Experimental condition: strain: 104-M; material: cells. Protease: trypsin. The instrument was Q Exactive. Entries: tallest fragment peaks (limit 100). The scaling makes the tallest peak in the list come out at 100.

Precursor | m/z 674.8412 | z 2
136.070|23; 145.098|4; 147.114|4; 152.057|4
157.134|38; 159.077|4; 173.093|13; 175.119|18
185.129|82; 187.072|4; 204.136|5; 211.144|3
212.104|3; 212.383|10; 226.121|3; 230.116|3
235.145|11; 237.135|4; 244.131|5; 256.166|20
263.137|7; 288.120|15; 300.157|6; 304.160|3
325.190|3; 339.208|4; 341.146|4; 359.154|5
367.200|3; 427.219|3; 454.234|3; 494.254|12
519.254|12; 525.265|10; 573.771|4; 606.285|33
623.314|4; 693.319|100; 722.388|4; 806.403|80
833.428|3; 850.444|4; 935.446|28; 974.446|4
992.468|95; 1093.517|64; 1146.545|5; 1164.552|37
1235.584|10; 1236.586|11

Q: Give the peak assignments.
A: 145.098 [int AT-CO], 157.134 [a2+], 159.077 [int TG], 173.093 [int AT], 175.119 [y1+], 185.129 [b2+], 187.072 [int GE], 212.104 [int ATG-H2O], 226.121 [int AAT-H2O], 230.116 [int ATG], 244.131 [int AAT], 256.166 [b3+], 288.120 [int TGE], 300.157 [int GEL], 304.160 [y2+], 339.208 [b4-H2O+], 359.154 [int ATGE], 519.254 [y4+], 525.265 [b6-H2O+], 573.771 [y11-H2O++], 606.285 [y5+], 693.319 [y6+], 806.403 [y7+], 935.446 [y8+], 992.468 [y9+], 1093.517 [y10+], 1146.545 [y11-H2O+], 1164.552 [y11+], 1235.584 [y12+], 1236.586 [y12+ isotope]

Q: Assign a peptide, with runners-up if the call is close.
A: LAATGELSSSQER, probability 99%
Probably mixed in: YVVHQVANAYGK, charge 2, m/z 674.86; its peaks: 147.114 [y1+], 204.136 [y2+], 263.137 [b2+], 367.200 [y3+], 623.314 [y6+], 722.388 [y7+], 850.444 [y8+]